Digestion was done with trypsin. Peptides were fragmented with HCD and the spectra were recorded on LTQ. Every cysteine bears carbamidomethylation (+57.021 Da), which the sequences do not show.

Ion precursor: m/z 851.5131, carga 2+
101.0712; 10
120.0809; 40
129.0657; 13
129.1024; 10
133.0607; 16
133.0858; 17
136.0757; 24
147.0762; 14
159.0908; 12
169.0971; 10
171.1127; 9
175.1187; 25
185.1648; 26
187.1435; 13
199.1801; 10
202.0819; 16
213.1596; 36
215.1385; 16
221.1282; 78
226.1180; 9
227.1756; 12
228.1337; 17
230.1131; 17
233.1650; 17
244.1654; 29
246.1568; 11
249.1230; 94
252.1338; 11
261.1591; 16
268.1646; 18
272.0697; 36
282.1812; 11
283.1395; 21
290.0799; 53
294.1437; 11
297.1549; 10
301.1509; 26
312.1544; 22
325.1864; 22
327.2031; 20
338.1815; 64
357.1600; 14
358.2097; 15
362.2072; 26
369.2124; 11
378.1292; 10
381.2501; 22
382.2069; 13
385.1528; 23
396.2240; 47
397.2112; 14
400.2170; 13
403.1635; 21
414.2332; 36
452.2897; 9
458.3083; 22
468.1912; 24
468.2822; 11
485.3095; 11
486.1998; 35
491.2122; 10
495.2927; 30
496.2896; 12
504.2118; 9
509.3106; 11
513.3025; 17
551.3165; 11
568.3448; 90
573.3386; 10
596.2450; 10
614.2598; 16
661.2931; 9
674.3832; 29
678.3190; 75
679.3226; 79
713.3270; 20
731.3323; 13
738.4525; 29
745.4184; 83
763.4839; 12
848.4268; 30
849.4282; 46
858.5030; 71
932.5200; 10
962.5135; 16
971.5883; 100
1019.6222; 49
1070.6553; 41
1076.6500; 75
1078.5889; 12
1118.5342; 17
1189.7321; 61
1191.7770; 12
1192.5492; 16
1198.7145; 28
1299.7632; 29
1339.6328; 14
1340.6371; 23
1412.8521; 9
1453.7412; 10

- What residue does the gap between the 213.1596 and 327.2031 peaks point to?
  Gap: 114.0435 | Match: asparagine (N) | Residue mass: 114.0429

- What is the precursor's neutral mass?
  The calculation (m/z − 1.00728) × 2 returns 1701.012 Da.

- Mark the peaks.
  y2: 244.1654
y3: 358.2097
y5: 568.3448
y7: 738.4525
y10: 1019.6222
y11: 1076.6500
y12: 1189.7321
b2: 213.1596
b3: 327.2031
b4: 414.2332
b5: 513.3025
y1-H2O: 129.1024
y5-NH3: 551.3165
b4-H2O: 396.2240
b4-NH3: 397.2112
b5-H2O: 495.2927
a2: 185.1648
a5: 485.3095
internal GPA: 226.1180
internal LGP: 268.1646
internal PAL: 282.1812
internal NSV-H2O: 283.1395
internal NSV: 301.1509
internal PLN: 325.1864
internal LGLP: 381.2501
internal PALGL: 452.2897

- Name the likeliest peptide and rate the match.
  VLNSVLGPALGLPLNPK
Posterior probability: 99%